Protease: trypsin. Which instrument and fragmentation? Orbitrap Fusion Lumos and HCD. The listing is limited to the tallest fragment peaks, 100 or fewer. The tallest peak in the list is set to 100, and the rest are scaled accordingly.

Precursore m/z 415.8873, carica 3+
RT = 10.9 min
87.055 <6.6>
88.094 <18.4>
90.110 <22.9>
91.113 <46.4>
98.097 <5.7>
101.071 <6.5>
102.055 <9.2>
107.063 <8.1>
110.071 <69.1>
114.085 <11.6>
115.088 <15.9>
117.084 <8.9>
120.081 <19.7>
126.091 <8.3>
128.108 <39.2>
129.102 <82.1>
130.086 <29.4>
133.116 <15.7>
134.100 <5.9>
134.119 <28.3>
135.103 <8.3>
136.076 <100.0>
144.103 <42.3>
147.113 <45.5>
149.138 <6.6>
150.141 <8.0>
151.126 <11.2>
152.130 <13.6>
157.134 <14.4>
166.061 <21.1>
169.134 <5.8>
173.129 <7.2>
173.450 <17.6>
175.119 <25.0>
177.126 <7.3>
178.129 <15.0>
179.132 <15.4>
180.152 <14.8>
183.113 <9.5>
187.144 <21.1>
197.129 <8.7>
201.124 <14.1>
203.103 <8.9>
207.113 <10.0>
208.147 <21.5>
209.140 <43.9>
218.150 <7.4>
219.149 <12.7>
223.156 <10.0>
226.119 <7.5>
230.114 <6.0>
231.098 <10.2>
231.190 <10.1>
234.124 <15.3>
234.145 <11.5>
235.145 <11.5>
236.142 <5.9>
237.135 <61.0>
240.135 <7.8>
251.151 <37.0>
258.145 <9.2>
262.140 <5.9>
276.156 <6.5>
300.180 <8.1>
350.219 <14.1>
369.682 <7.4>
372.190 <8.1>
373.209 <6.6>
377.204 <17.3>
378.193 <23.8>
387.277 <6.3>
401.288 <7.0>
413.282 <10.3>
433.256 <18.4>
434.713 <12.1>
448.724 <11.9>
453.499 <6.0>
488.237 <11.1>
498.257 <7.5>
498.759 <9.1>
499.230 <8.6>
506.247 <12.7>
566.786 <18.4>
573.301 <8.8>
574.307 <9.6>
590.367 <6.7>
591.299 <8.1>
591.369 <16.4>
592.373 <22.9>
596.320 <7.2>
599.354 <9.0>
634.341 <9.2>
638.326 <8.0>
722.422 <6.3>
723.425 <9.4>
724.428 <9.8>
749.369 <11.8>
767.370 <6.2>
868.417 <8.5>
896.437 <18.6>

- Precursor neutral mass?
  1244.640 Da, i.e. (m/z − 1.00728) × 3.

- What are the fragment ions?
  147.113 y1; 276.156 y2; 377.204 y3; 506.247 y4; 634.341 y5; 749.369 y6; 896.437 y7; 448.724 y7^2; 237.135 b2; 350.219 b3; 129.102 y1-18; 130.086 y1-17; 258.145 y2-18; 488.237 y4-18; 209.140 a2; 102.055 E immonium; 110.071 H immonium; 120.081 F immonium

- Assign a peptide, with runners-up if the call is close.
  VHIFDKETEK
Probability correct: 0.99

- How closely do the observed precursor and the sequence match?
  The calculated m/z comes out at 415.8873, for an error of 0.0 ppm.